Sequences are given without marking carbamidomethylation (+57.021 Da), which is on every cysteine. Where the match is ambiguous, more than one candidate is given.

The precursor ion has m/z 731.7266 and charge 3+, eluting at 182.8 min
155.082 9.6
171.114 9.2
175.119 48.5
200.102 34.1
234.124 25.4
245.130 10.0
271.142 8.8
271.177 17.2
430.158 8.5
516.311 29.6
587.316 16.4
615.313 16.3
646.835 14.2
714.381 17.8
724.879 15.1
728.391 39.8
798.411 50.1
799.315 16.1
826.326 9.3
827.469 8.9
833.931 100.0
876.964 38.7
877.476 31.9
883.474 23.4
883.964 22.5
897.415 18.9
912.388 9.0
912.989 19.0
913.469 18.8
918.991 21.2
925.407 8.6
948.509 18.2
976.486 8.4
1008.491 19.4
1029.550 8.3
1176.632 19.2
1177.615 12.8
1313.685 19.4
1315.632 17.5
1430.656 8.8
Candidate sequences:
- AGAVAAPTAGLHFDEALLEAIR, 0.90
Mods: none | Formula: C98H157N27O30 | Calculated mass: 2192.1590 Da | Mass error: -0.5 ppm | Explained intensity: 22% | Backbone bonds with an ion: 6 of 21 | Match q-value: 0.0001 | Source protein: S-adenosylmethionine:tRNA ribosyltransferase-isomerase (queA, Q9HXH8) | Residues: 169-190 | Organism: Pseudomonas aeruginosa | Precursor neutral mass: 2192.158 Da | Order not shown by the fragments: A1-A3, V4-A6, P7-L11, D14-I21
Fragment assignments: 175.12 (y1); 200.10 (b3); 271.18 (y2-17); 876.96 (y16^2); 1029.55 (y9); 1176.63 (y10); 1313.69 (y11)

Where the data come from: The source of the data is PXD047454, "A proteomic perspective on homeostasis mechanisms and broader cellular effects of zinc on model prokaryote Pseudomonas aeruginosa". Derived from Pseudomonas aeruginosa PAO1. Proteomic study of how zinc availability affects Pseudomonas aeruginosa, comparing cultures grown in M9 minimal medium with or without 14.2 µM added Zn2+. Strain MPAO1 and a cntM knockout unable to make the zinc-complexing metabolite pseudopaline were used, with biological triplicates analysed by both DDA and DIA. Recorded for this sample: material: cells; medium: M9 minimal medium; time: 16 h (mid-log phase). The digest was prepared with trypsin. Mass spectrometer used: Q Exactive.